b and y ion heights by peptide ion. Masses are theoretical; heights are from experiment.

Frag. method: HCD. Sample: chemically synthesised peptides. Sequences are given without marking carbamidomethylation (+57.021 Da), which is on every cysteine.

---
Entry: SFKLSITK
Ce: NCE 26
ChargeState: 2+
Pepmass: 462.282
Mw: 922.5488
x: [147.113, 235.108, 248.160, 345.231, 361.245, 363.203, 389.229, 418.766, 448.277, 476.287, 561.361, 563.319, 676.403, 689.456, 777.451, 836.524]
int: [240, 210, 220, 400, 50, 40, 10, 260, 260, 130, 690, 60, 90, 1000, 80, 30]
annotation: ["y1", "b2", "y2", "y6 2+", "y3", "b3", "b7 2+", "y7 2+", "y4", "b4", "y5", "b5", "b6", "y6", "b7", "y7"]

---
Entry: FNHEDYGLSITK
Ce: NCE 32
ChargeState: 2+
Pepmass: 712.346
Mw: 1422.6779
x: [147.113, 248.160, 262.119, 361.245, 399.178, 448.277, 528.220, 561.361, 581.791, 618.382, 638.812, 643.247, 781.445, 806.310, 863.332, 896.472, 976.416, 1025.515, 1063.448, 1162.574]
int: [630, 1000, 90, 130, 280, 210, 110, 50, 660, 110, 120, 140, 110, 90, 180, 230, 210, 250, 250, 130]
annotation: ["y1", "y2", "b2", "y3", "b3", "y4", "b4", "y5", "y10 2+", "y6", "y11 2+", "b5", "y7", "b6", "b7", "y8", "b8", "y9", "b9", "y10"]

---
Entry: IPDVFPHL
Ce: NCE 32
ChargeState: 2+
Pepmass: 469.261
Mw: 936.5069
x: [132.102, 211.144, 269.161, 326.171, 366.214, 403.713, 412.719, 513.282, 572.308, 612.350, 727.377, 806.420, 824.430]
int: [50, 50, 280, 20, 860, 60, 1000, 170, 30, 230, 490, 20, 280]
annotation: ["y1", "b2", "y2", "b3", "y3", "b7 2+", "y7 2+", "y4", "b5", "y5", "y6", "b7", "y7"]

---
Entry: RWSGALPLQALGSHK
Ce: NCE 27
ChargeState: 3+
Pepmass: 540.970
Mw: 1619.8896
x: [147.113, 279.643, 284.172, 306.677, 336.185, 370.706, 371.204, 384.711, 427.248, 428.225, 441.253, 475.775, 487.241, 505.283, 532.317, 541.309, 558.278, 612.346, 671.362, 740.405, 853.489, 881.499, 950.542, 1009.558, 1080.595]
int: [20, 10, 20, 20, 60, 40, 30, 260, 30, 150, 30, 440, 20, 80, 30, 620, 300, 300, 1000, 260, 130, 160, 160, 20, 30]
annotation: ["y1", "b5 2+", "y2", "y6 2+", "b6 2+", "y7 2+", "y3", "b7 2+", "y8 2+", "y4", "b8 2+", "y9 2+", "b4", "b9 2+", "y10 2+", "y5", "b5", "y6", "b6", "y7", "y8", "b8", "y9", "b9", "b10"]

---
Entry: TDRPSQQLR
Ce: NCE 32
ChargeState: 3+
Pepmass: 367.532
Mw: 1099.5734
x: [175.119, 187.095, 217.082, 288.203, 343.167, 364.706, 373.183, 416.262, 442.757, 500.270, 544.320, 557.268, 631.352, 685.326, 728.405]
int: [1000, 40, 60, 420, 30, 80, 260, 590, 630, 720, 110, 180, 120, 70, 330]
annotation: ["y1", "b3 2+", "b2", "y2", "b6 2+", "y6 2+", "b3", "y3", "y7 2+", "y8 2+", "y4", "b5", "y5", "b6", "y6"]

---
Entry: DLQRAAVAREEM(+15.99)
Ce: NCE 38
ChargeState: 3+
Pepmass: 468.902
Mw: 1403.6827
x: [166.053, 229.118, 257.143, 292.661, 295.096, 357.177, 375.676, 491.283, 513.278, 524.764, 555.804, 584.315, 588.793, 620.326, 645.335, 651.277, 655.352, 750.345, 754.421, 821.382, 892.419]
int: [725, 400, 500, 225, 50, 125, 25, 175, 800, 200, 100, 700, 950, 175, 50, 1000, 950, 350, 100, 100, 50]
annotation: ["y1", "b2", "b4 2+", "b5 2+", "y2", "b3", "y6 2+", "b9 2+", "b4", "y9 2+", "b10 2+", "b5", "y10 2+", "b11 2+", "y11 2+", "y5", "b6", "y6", "b7", "y7", "y8"]

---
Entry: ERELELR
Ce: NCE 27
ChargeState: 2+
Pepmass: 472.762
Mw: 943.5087
x: [175.119, 286.151, 288.203, 408.240, 415.194, 417.246, 528.278, 530.330, 657.320, 659.372, 770.404]
int: [210, 40, 1000, 640, 30, 70, 60, 70, 620, 120, 100]
annotation: ["y1", "b2", "y2", "y6 2+", "b3", "y3", "b4", "y4", "b5", "y5", "b6"]

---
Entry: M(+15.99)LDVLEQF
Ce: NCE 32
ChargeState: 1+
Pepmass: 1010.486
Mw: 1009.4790
x: [166.086, 261.127, 294.145, 376.154, 423.187, 475.222, 536.271, 588.306, 635.340, 717.349]
int: [50, 690, 150, 1000, 40, 840, 30, 190, 30, 100]
annotation: ["y1", "b2", "y2", "b3", "y3", "b4", "y4", "b5", "y5", "b6"]

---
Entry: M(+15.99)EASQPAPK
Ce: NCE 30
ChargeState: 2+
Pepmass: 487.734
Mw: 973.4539
x: [147.113, 244.166, 277.085, 348.122, 412.255, 627.346, 698.383, 827.426]
int: [160, 1000, 430, 160, 600, 380, 670, 180]
annotation: ["y1", "y2", "b2", "b3", "y4", "y6", "y7", "y8"]

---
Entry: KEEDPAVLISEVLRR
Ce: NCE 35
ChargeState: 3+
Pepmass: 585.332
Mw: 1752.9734
x: [175.119, 258.145, 272.190, 387.187, 493.311, 502.214, 542.846, 543.373, 578.364, 626.890, 670.304, 684.404, 748.925, 759.447, 769.373, 813.446, 872.531, 882.457, 985.615]
int: [90, 20, 20, 10, 30, 60, 20, 20, 10, 1000, 20, 100, 330, 30, 30, 430, 20, 20, 10]
annotation: ["y1", "b2", "y4 2+", "b3", "y8 2+", "b4", "y9 2+", "y4", "y10 2+", "y11 2+", "b6", "y12 2+", "y13 2+", "y6", "b7", "y14 2+", "y7", "b8", "y8"]

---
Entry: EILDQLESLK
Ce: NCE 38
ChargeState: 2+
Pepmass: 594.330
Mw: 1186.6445
x: [147.113, 243.134, 260.197, 347.229, 356.218, 476.271, 589.356, 599.304, 717.414, 832.441, 945.525]
int: [560, 680, 320, 1000, 30, 560, 490, 70, 240, 640, 450]
annotation: ["y1", "b2", "y2", "y3", "b3", "y4", "y5", "b5", "y6", "y7", "y8"]